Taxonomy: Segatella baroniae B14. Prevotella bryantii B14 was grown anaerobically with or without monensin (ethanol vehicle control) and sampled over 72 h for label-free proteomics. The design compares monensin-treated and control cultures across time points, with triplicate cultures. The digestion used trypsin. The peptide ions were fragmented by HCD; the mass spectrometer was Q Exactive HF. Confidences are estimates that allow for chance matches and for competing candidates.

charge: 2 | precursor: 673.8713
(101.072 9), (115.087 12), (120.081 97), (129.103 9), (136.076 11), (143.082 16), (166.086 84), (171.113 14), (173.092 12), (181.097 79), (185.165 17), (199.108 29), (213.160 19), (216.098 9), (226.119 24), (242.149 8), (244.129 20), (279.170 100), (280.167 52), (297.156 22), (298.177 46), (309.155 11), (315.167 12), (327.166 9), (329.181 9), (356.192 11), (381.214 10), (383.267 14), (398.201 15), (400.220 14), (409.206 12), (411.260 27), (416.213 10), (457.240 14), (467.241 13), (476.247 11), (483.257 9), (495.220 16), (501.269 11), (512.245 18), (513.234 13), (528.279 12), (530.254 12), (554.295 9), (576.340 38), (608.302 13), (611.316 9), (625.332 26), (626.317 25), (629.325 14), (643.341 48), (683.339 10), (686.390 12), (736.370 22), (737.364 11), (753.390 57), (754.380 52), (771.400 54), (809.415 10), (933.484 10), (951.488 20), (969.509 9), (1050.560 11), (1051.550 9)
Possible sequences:
1) AATATNLQPTVLF (prob. 99%)
Modifications: none
Precursor mass error: +2.9 ppm
Share of listed intensity explained: 84%
Cleavages seen: 10 of 12
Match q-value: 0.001
From protein: Putative immunoreactive 43 kDa antigen PG32 (PBR_2501, D8DZE1)
Species: Segatella baroniae
Cleavage: one end was not made by the enzyme
Peak annotations:
m/z 279.170: y2+
m/z 120.081: immonium F
m/z 166.086: y1+
m/z 181.097: internal PT-H2O
m/z 753.390: b8-H2O+
m/z 771.400: b8+
m/z 280.167: internal PTV-H2O
m/z 754.380: b8-NH3+
m/z 643.341: b7+
m/z 298.177: internal PTV
m/z 576.340: y5+
m/z 199.108: internal PT
m/z 411.260: internal PTVL
m/z 625.332: b7-H2O+
m/z 626.317: b7-NH3+
m/z 226.119: b3-H2O+
m/z 297.156: b4-H2O+
m/z 244.129: b3+
m/z 951.488: b10-H2O+
m/z 213.160: internal VL
m/z 512.245: b6-H2O+
m/z 185.165: internal VL-CO
m/z 143.082: b2+
m/z 398.201: b5-H2O+
m/z 171.113: internal PT-CO
m/z 400.220: internal ATNL
m/z 457.240: internal TNLQ
m/z 513.234: b6-NH3+
m/z 115.087: a2+
m/z 686.390: y6-H2O+
m/z 315.167: b4+
m/z 173.092: internal AT
m/z 530.254: b6+
m/z 309.155: internal QPT-H2O
m/z 356.192: internal NLQ
m/z 1050.560: b11-H2O+
m/z 416.213: b5+
m/z 1051.550: b11-NH3+
m/z 329.181: internal TNL
m/z 216.098: internal TN
m/z 101.072: immonium Q
m/z 327.166: internal QPT
m/z 969.509: b10+
m/z 242.149: internal LQ